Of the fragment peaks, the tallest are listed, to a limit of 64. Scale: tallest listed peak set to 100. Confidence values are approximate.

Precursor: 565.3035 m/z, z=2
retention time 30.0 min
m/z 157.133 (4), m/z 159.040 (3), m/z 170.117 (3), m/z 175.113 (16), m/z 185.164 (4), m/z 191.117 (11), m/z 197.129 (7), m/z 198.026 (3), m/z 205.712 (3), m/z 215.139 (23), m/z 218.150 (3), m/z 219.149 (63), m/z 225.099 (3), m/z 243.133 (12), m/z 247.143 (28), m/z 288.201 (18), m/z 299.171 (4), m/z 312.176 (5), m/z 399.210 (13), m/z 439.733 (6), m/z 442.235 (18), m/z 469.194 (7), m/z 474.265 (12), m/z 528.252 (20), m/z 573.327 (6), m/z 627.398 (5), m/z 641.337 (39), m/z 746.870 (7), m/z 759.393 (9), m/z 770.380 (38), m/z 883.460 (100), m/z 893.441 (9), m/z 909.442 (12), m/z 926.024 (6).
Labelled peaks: 312.176: y2 +HR | 399.210: y3 +S | 528.252: y4 +E | 641.337: y5 +L | 770.380: y6 +E | 883.460: y7 +L | 442.235: y7++ | 247.143: b2 +FV | 219.149: a2 | 215.139: internal LE-CO | 225.099: internal SH | 243.133: internal LE
Interpretation: FVLELESHR (almost certain, 99%)
Intensity explained: 69%
Cleavages seen: 6 of 8
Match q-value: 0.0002
Measured neutral mass: 1128.592 Da

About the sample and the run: The sample was obtained from Arabidopsis thaliana. Sample conditions: strain: PSB-D; material: cell suspension culture. The protease here was trypsin. Spectra from Q Exactive.